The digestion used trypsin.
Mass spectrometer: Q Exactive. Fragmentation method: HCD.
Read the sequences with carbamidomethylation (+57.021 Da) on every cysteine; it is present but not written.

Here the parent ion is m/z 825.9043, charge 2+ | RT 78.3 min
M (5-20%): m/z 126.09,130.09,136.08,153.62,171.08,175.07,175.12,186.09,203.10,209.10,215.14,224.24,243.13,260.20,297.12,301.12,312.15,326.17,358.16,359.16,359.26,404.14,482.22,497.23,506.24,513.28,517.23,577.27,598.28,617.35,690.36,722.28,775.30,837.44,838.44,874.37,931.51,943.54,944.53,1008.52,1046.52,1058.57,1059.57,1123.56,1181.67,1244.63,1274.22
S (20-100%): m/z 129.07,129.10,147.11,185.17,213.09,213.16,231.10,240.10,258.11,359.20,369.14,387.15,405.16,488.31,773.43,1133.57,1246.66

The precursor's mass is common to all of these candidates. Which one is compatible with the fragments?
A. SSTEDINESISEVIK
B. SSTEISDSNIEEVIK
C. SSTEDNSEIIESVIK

It's B: SSTEISDSNIEEVIK. The b and y ion matches total 7 for A, 10 for B and 6 for C.

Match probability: 99%
Marked peaks:
y10	1133.57
b3-H2O	258.11
b4-H2O	387.15
b4	405.16
y1-H2O	129.10
y11	1246.66
y1	147.11
y4	488.31
y8	931.51
y3	359.26
y1-NH3	130.09
y2	260.20
b2	175.07
y5	617.35
internal-SDSN	404.14
internal-EEV	358.16